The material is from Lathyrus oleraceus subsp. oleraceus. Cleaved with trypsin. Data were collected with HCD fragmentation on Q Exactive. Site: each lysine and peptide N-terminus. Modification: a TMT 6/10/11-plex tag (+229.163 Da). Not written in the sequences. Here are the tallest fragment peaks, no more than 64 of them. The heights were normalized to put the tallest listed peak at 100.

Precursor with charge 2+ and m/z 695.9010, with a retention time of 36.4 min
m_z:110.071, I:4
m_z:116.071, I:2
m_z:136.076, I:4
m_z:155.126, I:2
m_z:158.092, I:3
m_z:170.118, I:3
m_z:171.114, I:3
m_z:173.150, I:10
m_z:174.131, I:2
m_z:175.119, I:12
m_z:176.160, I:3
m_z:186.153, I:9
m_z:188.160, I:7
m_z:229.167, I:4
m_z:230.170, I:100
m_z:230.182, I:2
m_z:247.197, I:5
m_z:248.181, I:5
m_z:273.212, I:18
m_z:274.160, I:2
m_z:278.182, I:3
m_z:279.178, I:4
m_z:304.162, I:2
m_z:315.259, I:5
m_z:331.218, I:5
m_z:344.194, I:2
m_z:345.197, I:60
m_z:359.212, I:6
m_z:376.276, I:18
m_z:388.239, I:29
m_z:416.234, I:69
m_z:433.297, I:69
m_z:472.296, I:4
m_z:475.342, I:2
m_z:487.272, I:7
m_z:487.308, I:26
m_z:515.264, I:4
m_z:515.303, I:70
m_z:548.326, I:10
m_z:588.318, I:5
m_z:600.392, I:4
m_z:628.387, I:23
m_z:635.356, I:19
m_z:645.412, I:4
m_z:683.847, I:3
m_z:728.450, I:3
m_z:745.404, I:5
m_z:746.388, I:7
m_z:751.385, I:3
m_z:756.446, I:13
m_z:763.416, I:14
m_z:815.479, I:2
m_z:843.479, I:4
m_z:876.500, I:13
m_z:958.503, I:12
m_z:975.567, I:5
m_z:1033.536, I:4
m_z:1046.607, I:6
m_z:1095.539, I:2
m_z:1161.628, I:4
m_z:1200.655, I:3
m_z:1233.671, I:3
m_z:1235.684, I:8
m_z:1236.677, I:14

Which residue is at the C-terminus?
K, that is, lysine.

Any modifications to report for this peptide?
No, none.

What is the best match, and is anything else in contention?
DAVIQSDGK (0.99)

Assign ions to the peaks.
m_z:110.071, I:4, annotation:?
m_z:116.071, I:2, annotation:?
m_z:136.076, I:4, annotation:?
m_z:155.126, I:2, annotation:?
m_z:158.092, I:3, annotation:?
m_z:170.118, I:3, annotation:?
m_z:171.114, I:3, annotation:int AV
m_z:173.150, I:10, annotation:?
m_z:174.131, I:2, annotation:?
m_z:175.119, I:12, annotation:?
m_z:176.160, I:3, annotation:?
m_z:186.153, I:9, annotation:?
m_z:188.160, I:7, annotation:?
m_z:229.167, I:4, annotation:?
m_z:230.170, I:100, annotation:intact tag
m_z:230.182, I:2, annotation:?
m_z:247.197, I:5, annotation:?
m_z:248.181, I:5, annotation:?
m_z:273.212, I:18, annotation:?
m_z:274.160, I:2, annotation:?
m_z:278.182, I:3, annotation:?
m_z:279.178, I:4, annotation:?
m_z:304.162, I:2, annotation:?
m_z:315.259, I:5, annotation:?
m_z:331.218, I:5, annotation:?
m_z:344.194, I:2, annotation:?
m_z:345.197, I:60, annotation:b1
m_z:359.212, I:6, annotation:?
m_z:376.276, I:18, annotation:y1
m_z:388.239, I:29, annotation:a2
m_z:416.234, I:69, annotation:b2
m_z:433.297, I:69, annotation:y2
m_z:472.296, I:4, annotation:?
m_z:475.342, I:2, annotation:?
m_z:487.272, I:7, annotation:?
m_z:487.308, I:26, annotation:a3
m_z:515.264, I:4, annotation:?
m_z:515.303, I:70, annotation:b3
m_z:548.326, I:10, annotation:y3
m_z:588.318, I:5, annotation:?
m_z:600.392, I:4, annotation:a4
m_z:628.387, I:23, annotation:b4
m_z:635.356, I:19, annotation:y4
m_z:645.412, I:4, annotation:?
m_z:683.847, I:3, annotation:?
m_z:728.450, I:3, annotation:a5
m_z:745.404, I:5, annotation:y5-H2O
m_z:746.388, I:7, annotation:y5-NH3
m_z:751.385, I:3, annotation:?
m_z:756.446, I:13, annotation:b5
m_z:763.416, I:14, annotation:y5
m_z:815.479, I:2, annotation:a6
m_z:843.479, I:4, annotation:b6
m_z:876.500, I:13, annotation:y6
m_z:958.503, I:12, annotation:b7
m_z:975.567, I:5, annotation:y7
m_z:1033.536, I:4, annotation:?
m_z:1046.607, I:6, annotation:y8
m_z:1095.539, I:2, annotation:?
m_z:1161.628, I:4, annotation:?
m_z:1200.655, I:3, annotation:?
m_z:1233.671, I:3, annotation:?
m_z:1235.684, I:8, annotation:?
m_z:1236.677, I:14, annotation:?

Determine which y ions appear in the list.
y1, y2, y3, y4, y5, y6, y7 and y8.